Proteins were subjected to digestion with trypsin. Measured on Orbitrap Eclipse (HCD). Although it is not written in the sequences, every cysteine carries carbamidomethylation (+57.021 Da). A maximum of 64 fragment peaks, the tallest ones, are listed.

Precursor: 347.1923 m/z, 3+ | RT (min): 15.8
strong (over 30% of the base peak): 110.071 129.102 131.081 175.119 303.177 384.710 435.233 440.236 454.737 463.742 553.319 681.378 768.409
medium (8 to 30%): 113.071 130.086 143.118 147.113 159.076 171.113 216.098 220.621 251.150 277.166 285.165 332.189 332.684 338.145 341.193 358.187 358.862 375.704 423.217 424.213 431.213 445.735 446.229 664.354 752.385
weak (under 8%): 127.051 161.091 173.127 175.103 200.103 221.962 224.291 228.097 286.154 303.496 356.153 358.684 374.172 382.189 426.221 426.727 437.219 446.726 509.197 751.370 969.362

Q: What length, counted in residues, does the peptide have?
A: Length: 9 residues.

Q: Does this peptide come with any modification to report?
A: No, nothing to report.

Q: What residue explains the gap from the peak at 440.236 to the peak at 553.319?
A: Delta = 113.083; match: leucine or isoleucine (L/I) (residue mass 113.084).

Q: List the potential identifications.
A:
#1 LGTSQLHQR, 99%

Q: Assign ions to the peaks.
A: imm(H) = 110.071; int. GT-CO = 131.081; a2 = 143.118; int. GT = 159.076; b2 = 171.113; y1 = 175.119; int. SQ = 216.098; y3^2 = 220.621; int. LH = 251.150; y4^2 = 277.166; y2-H2O = 285.165; y2-NH3 = 286.154; y2 = 303.177; y5^2 = 341.193; y6-H2O^2 = 375.704; y6^2 = 384.710; y7^2 = 435.233; y3 = 440.236; y8-H2O^2 = 454.737; y8^2 = 463.742; y4 = 553.319; y5-NH3 = 664.354; y5 = 681.378; y6 = 768.409